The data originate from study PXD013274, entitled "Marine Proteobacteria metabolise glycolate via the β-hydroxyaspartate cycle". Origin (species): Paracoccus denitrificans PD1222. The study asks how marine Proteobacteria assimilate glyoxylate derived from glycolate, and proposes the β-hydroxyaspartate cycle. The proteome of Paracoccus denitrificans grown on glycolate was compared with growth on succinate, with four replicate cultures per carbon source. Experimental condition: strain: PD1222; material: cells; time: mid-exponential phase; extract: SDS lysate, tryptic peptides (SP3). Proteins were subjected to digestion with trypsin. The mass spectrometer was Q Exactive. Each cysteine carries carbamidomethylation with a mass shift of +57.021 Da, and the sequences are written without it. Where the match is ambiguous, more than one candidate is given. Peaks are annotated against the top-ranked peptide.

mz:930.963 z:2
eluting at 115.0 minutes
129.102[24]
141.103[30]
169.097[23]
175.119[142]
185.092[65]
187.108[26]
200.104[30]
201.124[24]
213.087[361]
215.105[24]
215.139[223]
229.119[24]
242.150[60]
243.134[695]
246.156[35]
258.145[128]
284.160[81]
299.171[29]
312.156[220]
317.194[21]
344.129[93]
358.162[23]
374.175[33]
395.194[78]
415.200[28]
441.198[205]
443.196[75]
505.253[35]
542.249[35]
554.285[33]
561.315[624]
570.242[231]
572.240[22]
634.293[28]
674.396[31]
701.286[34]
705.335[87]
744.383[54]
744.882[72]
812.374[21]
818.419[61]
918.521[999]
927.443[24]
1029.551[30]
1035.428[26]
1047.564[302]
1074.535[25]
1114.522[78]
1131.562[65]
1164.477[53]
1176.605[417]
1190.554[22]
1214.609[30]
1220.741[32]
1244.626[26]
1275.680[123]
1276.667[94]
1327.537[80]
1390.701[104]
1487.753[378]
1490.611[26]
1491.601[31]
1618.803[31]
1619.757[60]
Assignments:
m/z 175.119: y1
m/z 185.092: PD-CO internal
m/z 187.108: DV-CO internal
m/z 201.124: VE-CO internal
m/z 213.087: PD internal
m/z 215.105: DV internal
m/z 215.139: a2
m/z 229.119: VE internal
m/z 243.134: b2
m/z 246.156: y2
m/z 312.156: PDV internal
m/z 317.194: y3
m/z 344.129: MPD internal
m/z 358.162: VEE internal
m/z 374.175: b3
m/z 441.198: PDVE internal
m/z 443.196: MPDV internal
m/z 561.315: y5
m/z 570.242: PDVEE internal
m/z 674.396: y6
m/z 744.383: y13 2+
m/z 744.882: y13 2+ iso1
m/z 918.521: y8
m/z 1029.551: y9-H2O
m/z 1047.564: y9
m/z 1176.605: y10
m/z 1275.680: y11
m/z 1390.701: y12
m/z 1487.753: y13
m/z 1618.803: y14
Proposed sequence: IEMPDVEEPFIPFAAR
Match confidence: near certain
Other possibilities: -
Formula: C86H129N19O25S; Theoretical neutral mass: 1859.9128 Da; Bonds covered: 12 of 15; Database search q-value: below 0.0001; Source protein: AAA ATPase (Pden_3625, A1B848); Neutral mass: 1859.911 Da; Residues the ladder does not order: I1-E2, P9-F10, P12-F13